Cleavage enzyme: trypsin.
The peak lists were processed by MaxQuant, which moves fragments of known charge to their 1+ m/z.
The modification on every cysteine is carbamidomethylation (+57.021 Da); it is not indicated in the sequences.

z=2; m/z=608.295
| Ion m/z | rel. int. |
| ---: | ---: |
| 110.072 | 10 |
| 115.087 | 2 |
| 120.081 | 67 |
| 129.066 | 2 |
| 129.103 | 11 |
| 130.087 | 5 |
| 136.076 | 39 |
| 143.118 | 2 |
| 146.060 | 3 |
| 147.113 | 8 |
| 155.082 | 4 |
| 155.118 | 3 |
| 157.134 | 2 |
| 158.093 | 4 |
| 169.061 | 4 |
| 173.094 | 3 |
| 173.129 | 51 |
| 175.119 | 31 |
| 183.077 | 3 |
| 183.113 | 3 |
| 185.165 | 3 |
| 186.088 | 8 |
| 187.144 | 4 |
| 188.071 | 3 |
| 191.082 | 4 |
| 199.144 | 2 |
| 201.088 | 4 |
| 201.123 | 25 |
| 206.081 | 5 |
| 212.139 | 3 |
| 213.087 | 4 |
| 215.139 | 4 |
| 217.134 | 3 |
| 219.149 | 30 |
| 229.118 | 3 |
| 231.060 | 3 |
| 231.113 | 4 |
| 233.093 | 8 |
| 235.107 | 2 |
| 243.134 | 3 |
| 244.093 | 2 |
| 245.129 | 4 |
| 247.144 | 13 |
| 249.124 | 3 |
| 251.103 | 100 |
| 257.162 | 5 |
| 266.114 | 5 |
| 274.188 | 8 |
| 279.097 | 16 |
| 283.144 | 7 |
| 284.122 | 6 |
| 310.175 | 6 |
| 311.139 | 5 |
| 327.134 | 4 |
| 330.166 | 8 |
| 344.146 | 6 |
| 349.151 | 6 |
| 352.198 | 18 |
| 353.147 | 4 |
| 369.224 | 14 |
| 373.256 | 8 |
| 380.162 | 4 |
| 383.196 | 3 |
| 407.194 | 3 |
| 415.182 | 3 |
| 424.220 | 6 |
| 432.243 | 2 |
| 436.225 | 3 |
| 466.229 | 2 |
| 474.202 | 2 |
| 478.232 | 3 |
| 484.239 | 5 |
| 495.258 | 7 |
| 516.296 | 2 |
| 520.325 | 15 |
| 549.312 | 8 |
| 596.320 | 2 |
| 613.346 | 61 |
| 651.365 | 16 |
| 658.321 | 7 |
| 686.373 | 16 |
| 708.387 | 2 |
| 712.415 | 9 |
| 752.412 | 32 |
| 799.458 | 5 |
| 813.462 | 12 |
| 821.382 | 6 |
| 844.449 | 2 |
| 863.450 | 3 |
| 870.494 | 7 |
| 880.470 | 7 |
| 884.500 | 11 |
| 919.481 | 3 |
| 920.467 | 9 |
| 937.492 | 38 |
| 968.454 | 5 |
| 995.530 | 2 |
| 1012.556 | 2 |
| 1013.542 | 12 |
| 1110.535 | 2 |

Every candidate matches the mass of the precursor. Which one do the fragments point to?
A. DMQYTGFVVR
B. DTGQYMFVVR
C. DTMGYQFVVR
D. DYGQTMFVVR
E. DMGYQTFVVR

D, which is DYGQTMFVVR.

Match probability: 0.99
Fragment matches: 120.081 (Imm-F), 136.076 (Imm-Y), 158.093 (y1-NH3), 175.119 (y1), 186.088 (int GQ), 199.144 (int VV), 219.149 (int FV-CO), 247.144 (int FV), 251.103 (a2), 257.162 (y2-NH3), 274.188 (y2), 279.097 (b2), 349.151 (int YGQ), 373.256 (y3), 380.162 (int TMF), 520.325 (y4), 651.365 (y5), 752.412 (y6), 863.450 (y7-NH3), 880.470 (y7), 919.481 (y8-H2O), 920.467 (y8-NH3), 937.492 (y8)